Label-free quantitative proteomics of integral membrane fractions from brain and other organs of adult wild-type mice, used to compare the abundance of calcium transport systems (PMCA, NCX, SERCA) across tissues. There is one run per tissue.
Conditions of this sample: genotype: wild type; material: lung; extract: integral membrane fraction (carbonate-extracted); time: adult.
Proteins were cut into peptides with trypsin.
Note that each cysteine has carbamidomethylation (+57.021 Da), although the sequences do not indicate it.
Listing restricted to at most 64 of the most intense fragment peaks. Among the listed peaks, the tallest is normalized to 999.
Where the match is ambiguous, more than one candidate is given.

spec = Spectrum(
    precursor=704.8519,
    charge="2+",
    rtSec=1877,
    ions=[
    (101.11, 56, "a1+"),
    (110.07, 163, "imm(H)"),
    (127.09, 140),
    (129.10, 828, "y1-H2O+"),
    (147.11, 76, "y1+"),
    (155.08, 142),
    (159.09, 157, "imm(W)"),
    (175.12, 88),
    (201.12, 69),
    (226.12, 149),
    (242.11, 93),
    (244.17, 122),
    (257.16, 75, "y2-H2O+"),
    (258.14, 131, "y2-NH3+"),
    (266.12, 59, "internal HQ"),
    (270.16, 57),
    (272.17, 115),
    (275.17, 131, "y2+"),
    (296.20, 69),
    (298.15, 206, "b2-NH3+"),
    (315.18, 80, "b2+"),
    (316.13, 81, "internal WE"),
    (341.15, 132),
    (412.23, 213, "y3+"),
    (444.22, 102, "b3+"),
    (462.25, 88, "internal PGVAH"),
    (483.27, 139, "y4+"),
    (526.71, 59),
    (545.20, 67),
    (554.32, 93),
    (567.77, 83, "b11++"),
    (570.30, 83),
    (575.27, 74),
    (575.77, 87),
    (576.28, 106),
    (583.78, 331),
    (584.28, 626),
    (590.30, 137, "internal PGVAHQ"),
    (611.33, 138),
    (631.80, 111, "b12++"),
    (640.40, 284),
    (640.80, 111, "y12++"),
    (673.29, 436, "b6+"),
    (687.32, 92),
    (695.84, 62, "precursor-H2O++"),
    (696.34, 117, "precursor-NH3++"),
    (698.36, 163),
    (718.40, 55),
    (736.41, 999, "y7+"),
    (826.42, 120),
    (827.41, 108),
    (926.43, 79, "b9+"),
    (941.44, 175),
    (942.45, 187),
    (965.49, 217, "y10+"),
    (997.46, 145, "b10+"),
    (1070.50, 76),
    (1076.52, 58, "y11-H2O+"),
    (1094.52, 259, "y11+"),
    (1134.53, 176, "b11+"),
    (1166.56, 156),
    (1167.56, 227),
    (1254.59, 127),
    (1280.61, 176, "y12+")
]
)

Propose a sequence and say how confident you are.
KWEGGDPGVAHQK
Confidence: 0.99
Alternative assignments: nothing close
Likely also present: GPSPQDQSGPGGAPR, 2+, precursor 704.33. Ions: b2+ 155.08, y1+ 175.12, b3+ 242.11, y2+ 272.17, y7+ 611.33, y8+ 698.36, y9+ 826.42, y10+ 941.44, y12+ 1166.56